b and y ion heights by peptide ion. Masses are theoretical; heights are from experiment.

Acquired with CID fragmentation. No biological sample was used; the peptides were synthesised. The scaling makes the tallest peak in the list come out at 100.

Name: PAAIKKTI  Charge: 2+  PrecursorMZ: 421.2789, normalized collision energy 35
moz 132.102, abundance 4.00, ion y1
moz 169.097, abundance 48.00, ion b2
moz 233.150, abundance 24.00, ion y2
moz 240.134, abundance 32.01, ion b3
moz 301.715, abundance 4.00, ion y5(2+)
moz 305.208, abundance 36.01, ion b6(2+)
moz 337.234, abundance 43.99, ion y6(2+)
moz 353.218, abundance 28.00, ion b4
moz 355.732, abundance 100.00, ion b7(2+)
moz 361.245, abundance 20.00, ion y3
moz 372.753, abundance 52.00, ion y7(2+)
moz 481.313, abundance 20.00, ion b5
moz 489.340, abundance 32.01, ion y4
moz 602.424, abundance 24.00, ion y5
moz 609.408, abundance 56.01, ion b6
moz 673.461, abundance 100.00, ion y6
moz 710.456, abundance 12.00, ion b7
moz 744.498, abundance 32.01, ion y7

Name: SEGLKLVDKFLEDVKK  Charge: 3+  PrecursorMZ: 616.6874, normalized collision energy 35
moz 245.155, abundance 7.41, ion y4(2+)
moz 258.145, abundance 3.70, ion b5(2+)
moz 275.208, abundance 7.41, ion y2
moz 374.276, abundance 55.57, ion y3
moz 387.187, abundance 7.41, ion b4
moz 421.735, abundance 7.41, ion b8(2+)
moz 439.753, abundance 37.04, ion y7(2+)
moz 485.782, abundance 14.82, ion b9(2+)
moz 489.303, abundance 25.93, ion y4
moz 503.800, abundance 48.14, ion y8(2+)
moz 515.282, abundance 25.93, ion b5
moz 559.316, abundance 74.07, ion b10(2+)
moz 561.314, abundance 29.64, ion y9(2+)
moz 618.346, abundance 3.70, ion y5
moz 628.366, abundance 14.82, ion b6
moz 667.390, abundance 37.04, ion y11(2+)
moz 680.380, abundance 44.43, ion b12(2+)
moz 727.435, abundance 55.57, ion b7
moz 731.430, abundance 88.87, ion y6
moz 737.893, abundance 96.29, ion b13(2+)
moz 787.979, abundance 100.00, ion y13(2+)
moz 816.490, abundance 18.52, ion y14(2+)
moz 842.462, abundance 81.49, ion b8
moz 851.475, abundance 77.78, ion b15(2+)
moz 878.498, abundance 62.94, ion y7
moz 970.557, abundance 25.93, ion b9
moz 1006.593, abundance 14.82, ion y8
moz 1117.625, abundance 7.41, ion b10
moz 1121.620, abundance 7.41, ion y9

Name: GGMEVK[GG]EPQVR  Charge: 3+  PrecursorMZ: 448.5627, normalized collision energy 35
moz 175.119, abundance 9.00, ion y1
moz 201.627, abundance 3.00, ion y3(2+)
moz 246.091, abundance 5.00, ion b3
moz 250.153, abundance 64.99, ion y4(2+)
moz 274.187, abundance 8.00, ion y2
moz 314.674, abundance 7.00, ion y5(2+)
moz 358.673, abundance 13.00, ion b6(2+)
moz 375.133, abundance 14.00, ion b4
moz 402.246, abundance 9.00, ion y3
moz 423.195, abundance 38.99, ion b7(2+)
moz 435.743, abundance 64.99, ion y6(2+)
moz 471.721, abundance 5.00, ion b8(2+)
moz 474.202, abundance 21.00, ion b5
moz 485.277, abundance 37.01, ion y7(2+)
moz 499.299, abundance 100.00, ion y4
moz 535.750, abundance 2.00, ion b9(2+)
moz 549.799, abundance 25.00, ion y8(2+)
moz 585.285, abundance 3.00, ion b10(2+)
moz 615.319, abundance 16.00, ion y9(2+)
moz 628.341, abundance 13.00, ion y5
moz 716.340, abundance 15.00, ion b6
moz 845.382, abundance 16.00, ion b7

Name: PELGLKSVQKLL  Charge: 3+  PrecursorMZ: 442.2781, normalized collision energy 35
moz 132.102, abundance 4.00, ion y1
moz 187.144, abundance 2.00, ion y3(2+)
moz 227.103, abundance 20.00, ion b2
moz 245.186, abundance 6.00, ion y2
moz 300.708, abundance 2.00, ion y5(2+)
moz 319.697, abundance 2.00, ion b6(2+)
moz 340.187, abundance 7.00, ion b3
moz 344.224, abundance 3.00, ion y6(2+)
moz 363.213, abundance 6.00, ion b7(2+)
moz 373.281, abundance 3.00, ion y3
moz 397.208, abundance 5.00, ion b4
moz 408.271, abundance 5.00, ion y7(2+)
moz 412.747, abundance 4.00, ion b8(2+)
moz 464.813, abundance 3.00, ion y8(2+)
moz 493.324, abundance 21.00, ion y9(2+)
moz 501.340, abundance 11.00, ion y4
moz 510.292, abundance 11.00, ion b5
moz 540.824, abundance 15.00, ion b10(2+)
moz 549.866, abundance 100.00, ion y10(2+)
moz 597.366, abundance 56.01, ion b11(2+)
moz 600.408, abundance 5.00, ion y5
moz 614.387, abundance 34.01, ion y11(2+)
moz 638.387, abundance 9.00, ion b6
moz 687.440, abundance 12.00, ion y6
moz 952.546, abundance 3.00, ion b9

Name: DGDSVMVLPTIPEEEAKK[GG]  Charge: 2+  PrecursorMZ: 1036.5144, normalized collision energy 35
moz 389.251, abundance 2.00, ion y2
moz 460.288, abundance 1.00, ion y3
moz 474.183, abundance 1.00, ion b5
moz 589.330, abundance 3.00, ion y4
moz 605.224, abundance 3.00, ion b6
moz 628.330, abundance 2.00, ion y10(2+)
moz 684.872, abundance 2.00, ion y11(2+)
moz 704.292, abundance 11.00, ion b7
moz 718.373, abundance 3.00, ion y5
moz 799.927, abundance 11.00, ion y13(2+)
moz 817.376, abundance 18.99, ion b8
moz 849.461, abundance 1.00, ion y14(2+)
moz 892.977, abundance 3.00, ion y15(2+)
moz 914.429, abundance 1.00, ion b9
moz 944.468, abundance 49.00, ion y7
moz 950.490, abundance 1.00, ion y16(2+)
moz 979.001, abundance 8.00, ion y17(2+)
moz 1015.477, abundance 2.00, ion b10
moz 1057.552, abundance 2.00, ion y8
moz 1128.561, abundance 6.00, ion b11
moz 1158.600, abundance 2.00, ion y9
moz 1255.653, abundance 100.00, ion y10
moz 1368.737, abundance 36.01, ion y11
moz 1467.805, abundance 7.00, ion y12
moz 1598.846, abundance 5.00, ion y13
moz 1811.873, abundance 1.00, ion b17

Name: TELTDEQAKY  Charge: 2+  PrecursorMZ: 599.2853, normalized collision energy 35
moz 182.081, abundance 13.00, ion y1
moz 231.098, abundance 52.98, ion b2
moz 310.176, abundance 25.00, ion y2
moz 344.182, abundance 18.99, ion b3
moz 381.213, abundance 11.00, ion y3
moz 445.229, abundance 14.00, ion b4
moz 484.240, abundance 18.99, ion y8(2+)
moz 509.272, abundance 60.01, ion y4
moz 548.761, abundance 2.00, ion y9(2+)
moz 560.256, abundance 13.00, ion b5
moz 638.314, abundance 12.00, ion y5
moz 689.299, abundance 7.00, ion b6
moz 753.341, abundance 29.00, ion y6
moz 817.357, abundance 12.00, ion b7
moz 854.389, abundance 58.01, ion y7
moz 888.395, abundance 58.01, ion b8
moz 967.473, abundance 100.00, ion y8
moz 1016.490, abundance 40.99, ion b9

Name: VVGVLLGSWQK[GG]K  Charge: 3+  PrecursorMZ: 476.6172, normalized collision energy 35
moz 199.144, abundance 9.00, ion b2
moz 355.234, abundance 1.00, ion b4
moz 389.251, abundance 1.00, ion y2
moz 395.714, abundance 1.00, ion y5(2+)
moz 424.225, abundance 3.00, ion y6(2+)
moz 517.309, abundance 2.00, ion y3
moz 537.309, abundance 8.00, ion y8(2+)
moz 586.843, abundance 2.00, ion y9(2+)
moz 615.354, abundance 100.00, ion y10(2+)
moz 664.888, abundance 15.00, ion y11(2+)
moz 847.442, abundance 3.00, ion y6

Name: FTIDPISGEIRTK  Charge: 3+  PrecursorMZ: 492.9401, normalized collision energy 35
moz 249.123, abundance 15.00, ion b2
moz 395.725, abundance 2.00, ion y7(2+)
moz 477.234, abundance 4.00, ion b4
moz 500.793, abundance 14.00, ion y9(2+)
moz 517.346, abundance 1.00, ion y4
moz 558.306, abundance 16.00, ion y10(2+)
moz 574.287, abundance 1.00, ion b5
moz 614.848, abundance 77.98, ion y11(2+)
moz 615.330, abundance 100.00, ion b11(2+)
moz 665.854, abundance 29.00, ion b12(2+)
moz 703.410, abundance 2.00, ion y6
moz 790.442, abundance 3.00, ion y7

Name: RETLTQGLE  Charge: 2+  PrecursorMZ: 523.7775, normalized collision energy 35
moz 148.060, abundance 2.00, ion y1
moz 261.145, abundance 5.00, ion y2
moz 286.151, abundance 2.00, ion b2
moz 318.166, abundance 12.00, ion y3
moz 387.199, abundance 3.00, ion b3
moz 393.709, abundance 13.00, ion b7(2+)
moz 446.225, abundance 14.00, ion y4
moz 450.251, abundance 100.00, ion b8(2+)
moz 500.283, abundance 17.00, ion b4
moz 547.272, abundance 10.00, ion y5
moz 601.330, abundance 14.00, ion b5
moz 660.356, abundance 1.00, ion y6
moz 729.389, abundance 26.00, ion b6
moz 761.404, abundance 1.00, ion y7
moz 786.410, abundance 20.00, ion b7
moz 899.495, abundance 54.98, ion b8

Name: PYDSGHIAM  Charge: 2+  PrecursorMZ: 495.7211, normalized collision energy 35
moz 150.058, abundance 12.00, ion y1
moz 221.095, abundance 15.00, ion y2
moz 261.123, abundance 24.00, ion b2
moz 264.634, abundance 27.00, ion y5(2+)
moz 308.150, abundance 3.00, ion y6(2+)
moz 329.135, abundance 38.99, ion b6(2+)
moz 334.180, abundance 6.00, ion y3
moz 365.663, abundance 18.01, ion y7(2+)
moz 376.150, abundance 14.00, ion b3
moz 385.677, abundance 66.02, ion b7(2+)
moz 421.196, abundance 100.00, ion b8(2+)
moz 463.182, abundance 77.98, ion b4
moz 471.238, abundance 9.00, ion y4
moz 520.204, abundance 3.00, ion b5
moz 528.260, abundance 3.00, ion y5
moz 615.292, abundance 10.00, ion y6
moz 657.263, abundance 36.01, ion b6
moz 730.319, abundance 58.98, ion y7
moz 770.347, abundance 27.00, ion b7
moz 841.384, abundance 24.00, ion b8
moz 893.382, abundance 10.00, ion y8

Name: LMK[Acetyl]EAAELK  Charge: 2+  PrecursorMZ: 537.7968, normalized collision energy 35
moz 230.642, abundance 2.00, ion y4(2+)
moz 245.132, abundance 13.00, ion b2
moz 260.197, abundance 18.99, ion y2
moz 272.644, abundance 2.00, ion b4(2+)
moz 343.681, abundance 8.00, ion b6(2+)
moz 389.239, abundance 10.00, ion y3
moz 408.202, abundance 2.00, ion b7(2+)
moz 415.237, abundance 77.98, ion b3
moz 460.277, abundance 13.00, ion y4
moz 464.744, abundance 2.00, ion b8(2+)
moz 481.255, abundance 41.99, ion y8(2+)
moz 531.314, abundance 22.00, ion y5
moz 544.280, abundance 4.00, ion b4
moz 615.317, abundance 6.00, ion b5
moz 660.356, abundance 52.98, ion y6
moz 686.354, abundance 7.00, ion b6
moz 815.397, abundance 18.99, ion b7
moz 830.462, abundance 100.00, ion y7
moz 928.481, abundance 15.00, ion b8
moz 961.502, abundance 6.00, ion y8

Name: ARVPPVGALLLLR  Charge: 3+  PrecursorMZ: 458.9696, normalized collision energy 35
moz 175.119, abundance 9.00, ion y1
moz 201.147, abundance 4.00, ion y3(2+)
moz 212.637, abundance 3.00, ion b4(2+)
moz 228.146, abundance 2.00, ion b2
moz 257.689, abundance 2.00, ion y4(2+)
moz 261.163, abundance 7.00, ion b5(2+)
moz 288.203, abundance 35.01, ion y2
moz 310.698, abundance 7.00, ion b6(2+)
moz 314.231, abundance 7.00, ion y5(2+)
moz 327.214, abundance 3.00, ion b3
moz 339.208, abundance 3.00, ion b7(2+)
moz 349.750, abundance 5.00, ion y6(2+)
moz 374.727, abundance 26.00, ion b8(2+)
moz 378.261, abundance 10.00, ion y7(2+)
moz 401.287, abundance 74.02, ion y3
moz 424.267, abundance 7.00, ion b4
moz 427.795, abundance 8.00, ion y8(2+)
moz 431.269, abundance 100.00, ion b9(2+)
moz 487.811, abundance 91.99, ion b10(2+)
moz 514.371, abundance 60.01, ion y4
moz 521.319, abundance 3.00, ion b5
moz 524.847, abundance 1.00, ion y10(2+)
moz 544.353, abundance 54.00, ion b11(2+)
moz 574.382, abundance 3.00, ion y11(2+)
moz 600.895, abundance 23.00, ion b12(2+)
moz 620.388, abundance 8.00, ion b6
moz 627.455, abundance 12.00, ion y5
moz 677.409, abundance 2.00, ion b7
moz 698.492, abundance 2.00, ion y6
moz 748.446, abundance 18.01, ion b8
moz 755.514, abundance 7.00, ion y7
moz 861.531, abundance 4.00, ion b9

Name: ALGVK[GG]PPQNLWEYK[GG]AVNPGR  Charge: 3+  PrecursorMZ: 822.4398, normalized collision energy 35
moz 242.150, abundance 2.00, ion b3
moz 329.193, abundance 10.00, ion y3
moz 340.708, abundance 1.00, ion b6(2+)
moz 341.218, abundance 5.00, ion b4
moz 428.243, abundance 2.00, ion y7(2+)
moz 443.236, abundance 12.00, ion y4
moz 509.775, abundance 3.00, ion y8(2+)
moz 510.285, abundance 2.00, ion b9(2+)
moz 542.305, abundance 9.00, ion y5
moz 574.296, abundance 3.00, ion y9(2+)
moz 583.356, abundance 45.00, ion b5
moz 613.342, abundance 13.00, ion y6
moz 667.336, abundance 3.00, ion y10(2+)
moz 680.409, abundance 1.00, ion b6
moz 723.878, abundance 2.00, ion y11(2+)
moz 724.388, abundance 3.00, ion b12(2+)
moz 777.462, abundance 2.00, ion b7
moz 780.900, abundance 4.00, ion y12(2+)
moz 805.920, abundance 8.00, ion b13(2+)
moz 844.929, abundance 1.00, ion y13(2+)
moz 855.480, abundance 4.00, ion y7
moz 893.455, abundance 7.00, ion y14(2+)
moz 905.520, abundance 2.00, ion b8
moz 926.989, abundance 6.00, ion b14(2+)
moz 941.982, abundance 100.00, ion y15(2+)
moz 962.507, abundance 4.00, ion b15(2+)
moz 1012.042, abundance 13.00, ion b16(2+)
moz 1018.543, abundance 5.00, ion y8
moz 1019.563, abundance 4.00, ion b9
moz 1063.051, abundance 16.00, ion y16(2+)
moz 1069.063, abundance 5.00, ion b17(2+)
moz 1112.585, abundance 1.00, ion y17(2+)
moz 1117.589, abundance 3.00, ion b18(2+)
moz 1132.647, abundance 4.00, ion b10
moz 1141.095, abundance 10.00, ion y18(2+)
moz 1146.100, abundance 3.00, ion b19(2+)
moz 1147.585, abundance 5.00, ion y9
moz 1318.727, abundance 2.00, ion b11
moz 1333.665, abundance 2.00, ion y10
moz 1447.769, abundance 1.00, ion b12

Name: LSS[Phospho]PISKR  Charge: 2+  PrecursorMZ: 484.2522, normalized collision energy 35
moz 175.119, abundance 9.00, ion y1
moz 201.123, abundance 7.00, ion b2
moz 252.169, abundance 39.99, ion y4(2+)
moz 300.695, abundance 72.02, ion y5(2+)
moz 303.214, abundance 6.00, ion y2
moz 368.122, abundance 18.01, ion b3
moz 384.194, abundance 36.01, ion y6(2+)
moz 390.246, abundance 17.00, ion y3
moz 427.710, abundance 18.01, ion y7(2+)
moz 465.174, abundance 2.00, ion b4
moz 503.330, abundance 3.00, ion y4
moz 578.259, abundance 3.00, ion b5
moz 600.383, abundance 100.00, ion y5
moz 665.291, abundance 2.00, ion b6
moz 767.381, abundance 7.00, ion y6
moz 793.386, abundance 5.00, ion b7
moz 854.413, abundance 2.00, ion y7